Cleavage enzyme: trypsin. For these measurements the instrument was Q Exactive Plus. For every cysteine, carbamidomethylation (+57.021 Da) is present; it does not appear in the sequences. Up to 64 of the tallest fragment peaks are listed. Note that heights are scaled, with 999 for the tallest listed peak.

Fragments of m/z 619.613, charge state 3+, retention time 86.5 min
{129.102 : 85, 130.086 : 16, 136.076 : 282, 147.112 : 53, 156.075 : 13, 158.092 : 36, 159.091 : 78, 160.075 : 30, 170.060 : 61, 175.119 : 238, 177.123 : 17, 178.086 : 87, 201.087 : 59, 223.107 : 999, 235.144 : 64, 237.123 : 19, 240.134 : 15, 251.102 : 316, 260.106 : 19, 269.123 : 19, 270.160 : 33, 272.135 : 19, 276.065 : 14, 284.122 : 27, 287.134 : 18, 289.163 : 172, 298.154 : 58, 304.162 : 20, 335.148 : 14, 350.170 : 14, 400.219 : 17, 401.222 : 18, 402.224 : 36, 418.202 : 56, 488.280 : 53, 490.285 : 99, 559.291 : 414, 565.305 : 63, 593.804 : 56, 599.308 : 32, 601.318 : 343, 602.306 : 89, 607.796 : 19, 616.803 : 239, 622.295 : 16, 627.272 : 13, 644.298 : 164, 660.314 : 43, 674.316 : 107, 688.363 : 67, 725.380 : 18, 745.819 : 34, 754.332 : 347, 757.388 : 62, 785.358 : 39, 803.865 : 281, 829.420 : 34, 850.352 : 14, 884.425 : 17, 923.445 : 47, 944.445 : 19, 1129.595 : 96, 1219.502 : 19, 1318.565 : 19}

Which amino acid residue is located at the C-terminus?
Arginine (R)

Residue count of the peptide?
The peptide has 15 residues.

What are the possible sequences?
SYVCDDGFRIPEENR [99%]

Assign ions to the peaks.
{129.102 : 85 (none), 130.086 : 16 (none), 136.076 : 282 (immonium Y), 147.112 : 53 (none), 156.075 : 13 (none), 158.092 : 36 (y1-NH3), 159.091 : 78 (none), 160.075 : 30 (none), 170.060 : 61 (none), 175.119 : 238 (y1), 177.123 : 17 (none), 178.086 : 87 (none), 201.087 : 59 (none), 223.107 : 999 (a2), 235.144 : 64 (none), 237.123 : 19 (none), 240.134 : 15 (none), 251.102 : 316 (b2), 260.106 : 19 (internal VC), 269.123 : 19 (none), 270.160 : 33 (none), 272.135 : 19 (y2-NH3), 276.065 : 14 (internal CD), 284.122 : 27 (none), 287.134 : 18 (none), 289.163 : 172 (y2), 298.154 : 58 (none), 304.162 : 20 (none), 335.148 : 14 (none), 350.170 : 14 (b3), 400.219 : 17 (none), 401.222 : 18 (none), 402.224 : 36 (none), 418.202 : 56 (y3), 488.280 : 53 (none), 490.285 : 99 (none), 559.291 : 414 (y9(2+)), 565.305 : 63 (none), 593.804 : 56 (none), 599.308 : 32 (none), 601.318 : 343 (none), 602.306 : 89 (none), 607.796 : 19 (y10-H2O(2+)), 616.803 : 239 (y10(2+)), 622.295 : 16 (none), 627.272 : 13 (y5-NH3), 644.298 : 164 (y5), 660.314 : 43 (none), 674.316 : 107 (y11(2+)), 688.363 : 67 (none), 725.380 : 18 (none), 745.819 : 34 (y12-NH3(2+)), 754.332 : 347 (y12(2+)), 757.388 : 62 (y6), 785.358 : 39 (none), 803.865 : 281 (y13(2+)), 829.420 : 34 (none), 850.352 : 14 (none), 884.425 : 17 (none), 923.445 : 47 (none), 944.445 : 19 (none), 1129.595 : 96 (none), 1219.502 : 19 (none), 1318.565 : 19 (none)}

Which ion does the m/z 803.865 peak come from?
The ion y13(2+) gives the peak at m/z 803.865; it corresponds to the last 13 residues (VCDDGFRIPEENR), charge 2+.